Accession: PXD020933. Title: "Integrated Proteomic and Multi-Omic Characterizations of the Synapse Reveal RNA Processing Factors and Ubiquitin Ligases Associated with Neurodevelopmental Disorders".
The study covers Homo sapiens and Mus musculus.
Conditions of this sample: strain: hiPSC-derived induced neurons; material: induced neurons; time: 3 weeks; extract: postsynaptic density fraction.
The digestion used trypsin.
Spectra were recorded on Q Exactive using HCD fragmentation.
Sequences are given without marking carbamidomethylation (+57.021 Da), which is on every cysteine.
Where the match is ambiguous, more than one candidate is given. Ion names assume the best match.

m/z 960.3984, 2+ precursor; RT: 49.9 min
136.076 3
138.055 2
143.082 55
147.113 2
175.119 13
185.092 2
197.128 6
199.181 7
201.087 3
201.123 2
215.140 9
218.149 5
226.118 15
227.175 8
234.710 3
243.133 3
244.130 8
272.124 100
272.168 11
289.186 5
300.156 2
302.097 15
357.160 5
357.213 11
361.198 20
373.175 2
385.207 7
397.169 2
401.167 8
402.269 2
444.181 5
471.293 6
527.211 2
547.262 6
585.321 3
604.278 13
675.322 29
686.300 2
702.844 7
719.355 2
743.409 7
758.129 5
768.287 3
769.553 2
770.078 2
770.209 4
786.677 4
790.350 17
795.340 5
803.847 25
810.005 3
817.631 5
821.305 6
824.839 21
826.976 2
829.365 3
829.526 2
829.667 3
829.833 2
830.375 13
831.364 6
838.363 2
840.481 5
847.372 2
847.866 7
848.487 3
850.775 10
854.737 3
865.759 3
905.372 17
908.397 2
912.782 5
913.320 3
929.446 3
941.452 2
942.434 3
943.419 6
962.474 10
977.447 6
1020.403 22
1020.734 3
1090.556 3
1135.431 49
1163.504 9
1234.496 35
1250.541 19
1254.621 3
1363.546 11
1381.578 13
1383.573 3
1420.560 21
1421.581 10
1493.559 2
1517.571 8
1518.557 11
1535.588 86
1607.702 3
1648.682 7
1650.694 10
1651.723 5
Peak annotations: [(175.119, "y1"), (361.198, "y2"), (547.262, "y4"), (604.278, "y5"), (675.322, "y6"), (790.350, "y7"), (905.372, "y8"), (1020.403, "y9"), (1135.431, "y10"), (1234.496, "y11"), (1363.546, "y12"), (1420.560, "y13"), (1535.588, "y14"), (1648.682, "y15"), (824.839, "y15^2"), (143.082, "b2"), (272.124, "b3"), (385.207, "b4"), (686.300, "b7"), (1517.571, "y14-H2O"), (1518.557, "y14-NH3"), (244.130, "a3"), (357.213, "a4"), (201.087, "internal AE"), (215.140, "internal EI-CO"), (243.133, "internal EI"), (302.097, "internal N[+0.9840]GE"), (401.167, "internal N[+0.9840]GEV")]
Plausible peptides:
* AAEIN[+0.9840]GEVDDDDAGGEWR: secure
PTMs: deamidation on N5; Formula: C78H114N22O35; Calculated monoisotopic mass: 1918.7817 Da; Precursor error: +0.3 ppm; Intensity explained: 62%; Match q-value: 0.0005; Neutral mass: 1918.782 Da